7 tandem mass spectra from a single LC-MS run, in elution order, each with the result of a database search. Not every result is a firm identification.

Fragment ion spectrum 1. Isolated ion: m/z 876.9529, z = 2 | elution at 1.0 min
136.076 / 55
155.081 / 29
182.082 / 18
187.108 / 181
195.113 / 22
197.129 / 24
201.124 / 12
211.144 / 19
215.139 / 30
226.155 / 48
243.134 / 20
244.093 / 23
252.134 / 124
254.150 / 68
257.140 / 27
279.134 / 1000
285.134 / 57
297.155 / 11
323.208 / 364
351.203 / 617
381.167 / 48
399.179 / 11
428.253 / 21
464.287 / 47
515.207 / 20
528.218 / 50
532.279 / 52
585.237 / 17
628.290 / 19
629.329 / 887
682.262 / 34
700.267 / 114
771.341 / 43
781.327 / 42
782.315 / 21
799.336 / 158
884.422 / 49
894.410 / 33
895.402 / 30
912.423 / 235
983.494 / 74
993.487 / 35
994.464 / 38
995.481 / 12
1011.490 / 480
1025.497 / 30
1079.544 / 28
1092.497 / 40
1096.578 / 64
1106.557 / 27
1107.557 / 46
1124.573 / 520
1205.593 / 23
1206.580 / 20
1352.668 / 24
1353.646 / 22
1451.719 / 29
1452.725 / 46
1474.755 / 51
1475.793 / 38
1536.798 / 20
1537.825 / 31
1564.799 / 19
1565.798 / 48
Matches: unknown

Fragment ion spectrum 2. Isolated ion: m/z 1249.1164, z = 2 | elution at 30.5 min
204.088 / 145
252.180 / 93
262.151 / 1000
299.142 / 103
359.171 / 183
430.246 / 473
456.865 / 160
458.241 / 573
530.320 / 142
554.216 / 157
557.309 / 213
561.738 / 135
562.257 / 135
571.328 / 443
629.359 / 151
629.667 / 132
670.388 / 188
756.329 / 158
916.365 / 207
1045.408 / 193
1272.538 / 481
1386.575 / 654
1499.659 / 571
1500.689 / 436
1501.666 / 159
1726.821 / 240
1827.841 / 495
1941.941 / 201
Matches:
1. VPGFGVITNIINGGIEC[Carbamidomethyl]GHGQDSR [99%]
Mods: carbamidomethylation on C17
Elemental formula: C106H169N33O35S
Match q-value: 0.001
Labelled peaks:
y2	262.151
y13	1386.575
b5	458.241
y14	1499.659
y17	1827.841
y12	1272.538
a5	430.246
b6	557.309
y8	916.365
y9	1045.408
b7	670.388
y3-H2O	359.171
y7	756.329
y5	562.257

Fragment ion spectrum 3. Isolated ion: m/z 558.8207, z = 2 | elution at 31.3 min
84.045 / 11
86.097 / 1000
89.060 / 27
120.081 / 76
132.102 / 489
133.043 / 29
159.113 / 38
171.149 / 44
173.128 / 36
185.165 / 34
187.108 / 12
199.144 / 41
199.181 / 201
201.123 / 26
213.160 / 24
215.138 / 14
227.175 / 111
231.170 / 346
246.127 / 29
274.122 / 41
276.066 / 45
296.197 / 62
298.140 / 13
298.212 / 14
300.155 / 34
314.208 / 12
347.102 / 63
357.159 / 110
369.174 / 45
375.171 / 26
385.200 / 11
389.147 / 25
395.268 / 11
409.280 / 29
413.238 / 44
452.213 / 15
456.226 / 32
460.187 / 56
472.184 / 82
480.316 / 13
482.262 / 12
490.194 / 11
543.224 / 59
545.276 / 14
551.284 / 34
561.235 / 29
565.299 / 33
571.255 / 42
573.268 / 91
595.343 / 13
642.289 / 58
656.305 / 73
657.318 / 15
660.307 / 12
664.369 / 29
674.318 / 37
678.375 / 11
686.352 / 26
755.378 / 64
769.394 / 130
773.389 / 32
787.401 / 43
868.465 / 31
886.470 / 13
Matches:
1. MNSLVIEVVI [55%]
Labelled peaks:
imm L/I	86.097
y1	132.102
y2	231.170
b7-H2O	769.394
internal VV-CO	171.149
b7	787.401
internal VV	199.144
internal SL-CO	173.128
b8-H2O	868.465
internal SL	201.123
y2-H2O	213.160
b5	545.276
b8	886.470
imm E-H2O	84.045

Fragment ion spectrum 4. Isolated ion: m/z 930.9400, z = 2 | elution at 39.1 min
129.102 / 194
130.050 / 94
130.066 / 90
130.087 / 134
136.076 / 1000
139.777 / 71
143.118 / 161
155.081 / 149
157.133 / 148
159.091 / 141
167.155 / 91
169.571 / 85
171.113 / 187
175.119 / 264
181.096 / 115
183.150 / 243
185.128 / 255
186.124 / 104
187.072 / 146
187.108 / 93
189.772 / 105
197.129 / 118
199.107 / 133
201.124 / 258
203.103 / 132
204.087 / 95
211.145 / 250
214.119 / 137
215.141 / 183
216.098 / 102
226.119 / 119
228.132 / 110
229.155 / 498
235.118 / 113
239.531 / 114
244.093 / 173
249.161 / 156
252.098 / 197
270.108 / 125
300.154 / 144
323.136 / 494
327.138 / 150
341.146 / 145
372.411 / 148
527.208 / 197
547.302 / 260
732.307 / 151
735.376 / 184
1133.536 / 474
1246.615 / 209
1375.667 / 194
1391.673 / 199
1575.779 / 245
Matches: no peptide assigned

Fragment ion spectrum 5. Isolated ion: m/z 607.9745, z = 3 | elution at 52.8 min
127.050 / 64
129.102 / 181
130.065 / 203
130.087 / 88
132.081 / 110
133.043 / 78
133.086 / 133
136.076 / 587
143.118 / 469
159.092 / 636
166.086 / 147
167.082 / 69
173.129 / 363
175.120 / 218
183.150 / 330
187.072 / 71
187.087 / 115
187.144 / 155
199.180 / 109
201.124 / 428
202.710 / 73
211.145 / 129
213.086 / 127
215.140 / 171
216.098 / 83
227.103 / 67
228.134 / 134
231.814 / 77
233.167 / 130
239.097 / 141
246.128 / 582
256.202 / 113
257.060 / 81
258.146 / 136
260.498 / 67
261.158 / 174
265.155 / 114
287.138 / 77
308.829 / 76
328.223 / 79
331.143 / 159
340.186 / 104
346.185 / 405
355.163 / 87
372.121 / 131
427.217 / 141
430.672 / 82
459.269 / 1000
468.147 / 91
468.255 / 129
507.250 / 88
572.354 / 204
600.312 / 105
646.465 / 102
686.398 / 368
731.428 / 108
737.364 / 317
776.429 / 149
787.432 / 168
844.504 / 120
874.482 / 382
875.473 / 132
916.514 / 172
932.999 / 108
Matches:
1. C[Carbamidomethyl]LGLNGWFSTNILGNR [99%]
Mods: carbamidomethylation on C1
Elemental formula: C80H124N24O23S
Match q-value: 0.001
Labelled peaks:
y4	459.269
imm W	159.092
a2	246.128
y3	346.185
y8	874.482
y6	686.398
y1	175.120
y5	572.354
b3	331.143
a1	133.043

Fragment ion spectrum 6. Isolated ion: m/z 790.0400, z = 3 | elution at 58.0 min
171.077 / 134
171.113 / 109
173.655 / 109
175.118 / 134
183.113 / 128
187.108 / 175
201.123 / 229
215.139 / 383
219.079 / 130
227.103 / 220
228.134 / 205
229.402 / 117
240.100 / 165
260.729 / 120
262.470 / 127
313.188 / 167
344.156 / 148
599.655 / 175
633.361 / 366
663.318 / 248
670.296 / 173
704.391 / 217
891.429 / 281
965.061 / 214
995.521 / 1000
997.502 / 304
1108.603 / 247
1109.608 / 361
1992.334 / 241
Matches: unidentified

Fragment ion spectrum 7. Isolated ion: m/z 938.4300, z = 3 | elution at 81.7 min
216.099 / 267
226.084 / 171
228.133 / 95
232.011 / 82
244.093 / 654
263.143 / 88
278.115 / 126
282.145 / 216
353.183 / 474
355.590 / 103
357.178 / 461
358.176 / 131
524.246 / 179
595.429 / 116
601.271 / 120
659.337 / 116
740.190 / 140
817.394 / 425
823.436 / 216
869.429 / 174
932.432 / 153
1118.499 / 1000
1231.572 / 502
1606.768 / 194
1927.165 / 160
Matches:
1. NELGWC[Carbamidomethyl]DVAYNFLIGEDGHVYEGR [90%]
Mods: carbamidomethylation on C6
Elemental formula: C125H177N33O40S
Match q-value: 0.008
Labelled peaks:
y10	1118.499
b2	244.093
y11	1231.572
b3	357.178
y7	817.394
a2	216.099
y4	524.246
b2-H2O	226.084
y8	932.432
internal YN	278.115

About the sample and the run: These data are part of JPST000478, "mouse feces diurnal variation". The study examines diurnal variation of the mouse fecal metaproteome. Feces were collected at several time points of the day (T1–T3) on several days (D1–D3), apparently from several mice, and analysed by shotgun proteomics. Sample conditions: organism: Mus musculus; material: feces. Peptides were produced with trypsin as the protease. Instrument for these spectra: Q Exactive.